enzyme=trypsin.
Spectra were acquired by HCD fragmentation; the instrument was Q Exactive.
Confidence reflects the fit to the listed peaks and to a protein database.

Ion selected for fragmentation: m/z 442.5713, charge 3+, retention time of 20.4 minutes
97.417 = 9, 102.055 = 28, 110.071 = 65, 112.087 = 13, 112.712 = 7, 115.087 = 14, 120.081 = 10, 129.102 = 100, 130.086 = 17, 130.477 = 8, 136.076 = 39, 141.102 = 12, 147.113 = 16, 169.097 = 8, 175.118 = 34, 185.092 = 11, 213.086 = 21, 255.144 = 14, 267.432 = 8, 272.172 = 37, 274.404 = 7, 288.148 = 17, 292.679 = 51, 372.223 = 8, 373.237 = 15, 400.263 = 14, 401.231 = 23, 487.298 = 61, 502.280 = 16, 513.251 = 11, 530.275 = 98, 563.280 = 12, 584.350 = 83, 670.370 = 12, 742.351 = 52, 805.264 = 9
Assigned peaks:
m/z 175.118: y1
m/z 272.172: y2
m/z 400.263: y3
m/z 487.298: y4
m/z 584.350: y5
m/z 292.679: y5(2+)
m/z 288.148: b2
m/z 401.231: b3
m/z 530.275: b4
m/z 742.351: b6
m/z 255.144: y2-17
m/z 513.251: b4-17
m/z 373.237: a3
m/z 502.280: a4
m/z 185.092: PS internal
m/z 213.086: PD internal
m/z 102.055: immonium E
m/z 112.087: immonium R-17
Matches:
  RMIEPDPSKPR (very strong, 99%)
PTMs: none | Formula: C56H96N18O17S | Theoretical neutral mass: 1324.6922 Da | Matched intensity: 62% | Bonds covered: 8 of 10 | Stretches of unproven order: R1-M2, P5-D6